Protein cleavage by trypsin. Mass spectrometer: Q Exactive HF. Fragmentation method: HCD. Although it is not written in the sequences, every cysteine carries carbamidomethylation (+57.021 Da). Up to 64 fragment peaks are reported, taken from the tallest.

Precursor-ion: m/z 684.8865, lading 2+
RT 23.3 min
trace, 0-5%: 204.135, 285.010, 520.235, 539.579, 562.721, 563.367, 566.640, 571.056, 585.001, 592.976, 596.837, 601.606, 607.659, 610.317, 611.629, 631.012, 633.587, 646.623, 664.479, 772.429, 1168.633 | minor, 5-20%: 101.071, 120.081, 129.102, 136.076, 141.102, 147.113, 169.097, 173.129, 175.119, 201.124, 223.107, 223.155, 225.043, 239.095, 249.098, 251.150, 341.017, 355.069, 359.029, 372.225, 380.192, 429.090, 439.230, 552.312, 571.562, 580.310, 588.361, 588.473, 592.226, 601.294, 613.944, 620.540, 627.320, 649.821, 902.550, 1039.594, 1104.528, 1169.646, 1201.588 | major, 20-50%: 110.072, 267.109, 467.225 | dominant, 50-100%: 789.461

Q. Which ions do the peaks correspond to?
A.
175.119: y1
563.367: y4
789.461: y6
902.550: y7
201.124: b2
467.225: b4
580.310: b5
772.429: y6-NH3
173.129: a2
439.230: a4
552.312: a5
223.155: HI-CO internal
249.098: EH-H2O internal
251.150: HI internal
267.109: EH internal
380.192: EHI internal
110.072: imm(H)
120.081: imm(F)

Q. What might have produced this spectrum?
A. TVEHIPEFIKR
Confidence: 99%
Other contenders: none

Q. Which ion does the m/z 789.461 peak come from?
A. m/z 789.461: y6, the last 6 residues (PEFIKR), charge 1+.